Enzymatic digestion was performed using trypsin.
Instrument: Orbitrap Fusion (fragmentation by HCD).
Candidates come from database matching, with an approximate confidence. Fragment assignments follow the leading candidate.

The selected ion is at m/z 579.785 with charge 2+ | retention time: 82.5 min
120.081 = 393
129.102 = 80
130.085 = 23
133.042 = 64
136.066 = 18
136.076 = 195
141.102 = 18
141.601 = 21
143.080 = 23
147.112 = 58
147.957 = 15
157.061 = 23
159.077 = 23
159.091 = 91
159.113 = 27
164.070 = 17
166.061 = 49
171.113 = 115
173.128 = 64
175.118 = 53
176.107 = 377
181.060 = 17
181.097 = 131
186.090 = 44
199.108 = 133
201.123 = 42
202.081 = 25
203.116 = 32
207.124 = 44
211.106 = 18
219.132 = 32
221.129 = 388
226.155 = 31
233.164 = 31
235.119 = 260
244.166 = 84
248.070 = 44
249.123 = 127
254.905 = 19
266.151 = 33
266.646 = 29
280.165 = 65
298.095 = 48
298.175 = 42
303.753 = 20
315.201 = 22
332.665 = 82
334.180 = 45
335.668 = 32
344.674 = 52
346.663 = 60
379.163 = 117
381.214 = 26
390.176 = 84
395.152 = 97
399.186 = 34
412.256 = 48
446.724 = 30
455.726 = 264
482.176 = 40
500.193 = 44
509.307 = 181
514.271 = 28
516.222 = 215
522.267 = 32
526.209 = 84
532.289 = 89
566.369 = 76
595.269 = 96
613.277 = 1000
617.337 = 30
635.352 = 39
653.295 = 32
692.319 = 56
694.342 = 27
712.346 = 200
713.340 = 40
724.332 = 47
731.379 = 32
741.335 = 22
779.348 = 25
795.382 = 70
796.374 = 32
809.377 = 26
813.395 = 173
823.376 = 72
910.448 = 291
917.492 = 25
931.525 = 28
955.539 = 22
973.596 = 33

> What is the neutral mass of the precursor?
By the relation M = (m/z − 1.00728) × 2, M is 1157.555 Da.

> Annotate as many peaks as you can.
120.081: immonium F; 133.042: immonium C(cam); 171.113: internal TP-CO; 181.097: internal TP-H2O; 199.108: internal TP; 201.123: y2-H2O; 207.124: internal PH-CO; 219.132: y2; 221.129: a2; 235.119: internal PH; 248.070: internal C(cam)S; 249.123: b2; 280.165: internal PTV-H2O; 298.095: internal HC(cam); 298.175: internal PTV; 379.163: y3; 395.152: internal PHC(cam); 446.724: y8-H2O(2+); 455.726: y8(2+); 516.222: y4; 532.289: internal PTVPH; 595.269: y5-H2O; 613.277: y5; 692.319: internal PTVPHC(cam); 694.342: y6-H2O; 712.346: y6; 795.382: y7-H2O; 813.395: y7; 910.448: y8

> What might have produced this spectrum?
FTPTVPHC(cam)SL
Confidence in the match: 0.99
Close rivals: -

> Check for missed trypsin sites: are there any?
No.

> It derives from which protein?
Cytosolic iron-sulfur assembly component 2A (CIAO2A, Q9H5X1), residues 83 to 92.